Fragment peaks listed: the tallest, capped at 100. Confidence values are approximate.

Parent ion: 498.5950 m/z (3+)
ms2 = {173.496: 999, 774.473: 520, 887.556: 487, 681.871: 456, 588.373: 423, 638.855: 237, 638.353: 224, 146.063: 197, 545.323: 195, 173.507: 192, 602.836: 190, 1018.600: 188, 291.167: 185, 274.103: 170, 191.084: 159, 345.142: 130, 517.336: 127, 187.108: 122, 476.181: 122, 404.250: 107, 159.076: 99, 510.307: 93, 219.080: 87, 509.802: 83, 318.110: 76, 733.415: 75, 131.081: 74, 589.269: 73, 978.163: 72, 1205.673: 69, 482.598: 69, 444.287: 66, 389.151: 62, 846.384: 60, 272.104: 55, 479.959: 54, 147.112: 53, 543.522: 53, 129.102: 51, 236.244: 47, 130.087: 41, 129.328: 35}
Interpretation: MSADAMLK(cm)ALLGSK
Match probability: 75%
Runners-up: something unlisted, probability 25%
Observed mass: 1492.763 Da
Identified fragments: 147.112 [y1 +K] | 291.167 [y3 +GS] | 404.250 [y4 +L] | 517.336 [y5 +L] | 588.373 [y6 +A] | 774.473 [y7 +K(cm)] | 887.556 [y8 +L] | 444.287 [y8++] | 1018.600 [y9 +M] | 509.802 [y9++] | 545.323 [y10++ +A] | 602.836 [y11++ +D] | 638.353 [y12++ +A] | 681.871 [y13++ +S] | 219.080 [b2 +MS] | 476.181 [b5 +ADA] | 129.102 [y1-H2O] | 130.087 [y1-NH3] | 272.104 [b3-H2O] | 191.084 [a2] | 131.081 [internal SA-CO] | 159.076 [internal SA] | 274.103 [internal SAD] | 318.110 [internal DAM] | 345.142 [internal SADA] | 389.151 [internal ADAM] | 510.307 [y9++ iso1] | 638.855 [y12++ iso1]

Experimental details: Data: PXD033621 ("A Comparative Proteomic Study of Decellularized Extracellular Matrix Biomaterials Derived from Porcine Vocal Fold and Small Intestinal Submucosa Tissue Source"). The sample is from Sus scrofa. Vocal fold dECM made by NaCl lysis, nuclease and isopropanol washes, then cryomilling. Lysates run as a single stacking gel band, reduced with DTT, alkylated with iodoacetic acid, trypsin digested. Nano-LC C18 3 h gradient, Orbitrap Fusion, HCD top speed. Experimental condition: material: vocal fold; treatment: native (not decellularized). Enzymatic digestion was performed using trypsin. Source instrument: Orbitrap Fusion.